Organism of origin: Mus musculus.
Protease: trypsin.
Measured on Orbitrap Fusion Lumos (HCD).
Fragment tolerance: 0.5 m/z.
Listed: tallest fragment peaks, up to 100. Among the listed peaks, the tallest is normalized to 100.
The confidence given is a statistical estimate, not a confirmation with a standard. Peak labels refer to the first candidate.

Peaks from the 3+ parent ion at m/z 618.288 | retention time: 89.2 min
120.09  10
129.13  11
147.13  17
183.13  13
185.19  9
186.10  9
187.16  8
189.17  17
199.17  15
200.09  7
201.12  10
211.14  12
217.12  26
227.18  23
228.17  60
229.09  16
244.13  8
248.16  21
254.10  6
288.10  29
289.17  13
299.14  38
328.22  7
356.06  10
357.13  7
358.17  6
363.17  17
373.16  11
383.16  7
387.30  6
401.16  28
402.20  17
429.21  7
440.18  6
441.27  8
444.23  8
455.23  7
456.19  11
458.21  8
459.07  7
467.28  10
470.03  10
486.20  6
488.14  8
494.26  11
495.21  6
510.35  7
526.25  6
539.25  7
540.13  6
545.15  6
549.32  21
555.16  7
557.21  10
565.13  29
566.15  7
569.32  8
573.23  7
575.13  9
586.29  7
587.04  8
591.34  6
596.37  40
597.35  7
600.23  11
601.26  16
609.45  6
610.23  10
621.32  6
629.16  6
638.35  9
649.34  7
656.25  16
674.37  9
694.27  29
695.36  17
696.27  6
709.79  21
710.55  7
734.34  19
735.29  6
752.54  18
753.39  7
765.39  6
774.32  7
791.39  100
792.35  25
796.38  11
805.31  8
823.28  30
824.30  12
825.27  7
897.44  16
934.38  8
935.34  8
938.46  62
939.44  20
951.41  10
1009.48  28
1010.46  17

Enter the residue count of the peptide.
The peptide has 17 residues.

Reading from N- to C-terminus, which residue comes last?
Lysine [K].

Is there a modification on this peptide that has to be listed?
No, none to report.

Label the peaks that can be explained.
147.13 is y1, 217.12 is b2, 248.16 is y2, 288.10 is b3, 363.17 is y3, 373.16 is a4, 383.16 is b4-18, 401.16 is b4, 488.14 is b5, 494.26 is y4, 557.21 is b6-18, 565.13 is y5, 566.15 is y5 13C, 674.37 is b7 or y12-18^2, 694.27 is y6, 695.36 is y6 13C, 805.31 is y7-18, 823.28 is y7, 824.30 is y7 13C, 934.38 is y8-17, 951.41 is y8

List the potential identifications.
SEALSSVLDQEEAMDTK (0.99)

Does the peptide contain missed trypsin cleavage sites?
No, none.

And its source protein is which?
TP53-binding protein 1 (Tp53bp1, P70399), residues 627 to 643 (other genes whose proteins hold it: 1).

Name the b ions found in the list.
b2, b3, b4 and b5.